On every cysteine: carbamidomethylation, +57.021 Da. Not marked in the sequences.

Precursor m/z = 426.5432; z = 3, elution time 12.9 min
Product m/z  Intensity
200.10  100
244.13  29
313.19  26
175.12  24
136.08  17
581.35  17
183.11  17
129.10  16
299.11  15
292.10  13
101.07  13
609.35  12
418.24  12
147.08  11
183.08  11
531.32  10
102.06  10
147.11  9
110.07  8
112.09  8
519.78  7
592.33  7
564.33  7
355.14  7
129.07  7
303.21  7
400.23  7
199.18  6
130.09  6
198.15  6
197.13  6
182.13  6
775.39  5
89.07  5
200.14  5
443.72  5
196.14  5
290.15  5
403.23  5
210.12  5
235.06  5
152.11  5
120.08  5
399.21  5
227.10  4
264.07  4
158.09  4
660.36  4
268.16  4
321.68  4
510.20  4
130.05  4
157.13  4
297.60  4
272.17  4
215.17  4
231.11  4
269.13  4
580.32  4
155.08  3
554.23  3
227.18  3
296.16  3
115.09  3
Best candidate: QVM[+15.9949]QDELDRK, almost certain, 99%
Modifications: oxidation on M3
Monoisotopic mass: 1276.6082 Da
Precursor error: -0.3 ppm
Bonds covered: 6 of 9
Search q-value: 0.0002
Protein's organism: Homo sapiens
Matched peaks: 147.11 -> y(1) +K; 303.21 -> y(2) +R; 152.11 -> y(2)(2+); 418.24 -> y(3) +D; 531.32 -> y(4) +L; 660.36 -> y(5) +E; 775.39 -> y(6) +D; 129.10 -> y(1)-H2O; 130.09 -> y(1)-NH3; 400.23 -> y(3)-H2O; 321.68 -> y(5)-H2O(2+); 443.72 -> y(7)-NH3(2+); 210.12 -> b(2)-H2O; 101.07 -> a(1); 200.14 -> a(2); 102.06 -> Imm-E; 112.09 -> Imm-R-NH3

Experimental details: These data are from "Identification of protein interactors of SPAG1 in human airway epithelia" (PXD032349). The sample was sourced from Homo sapiens. The enzyme used for digestion was trypsin. MS2 spectra: HCD, acquired on Q Exactive HF.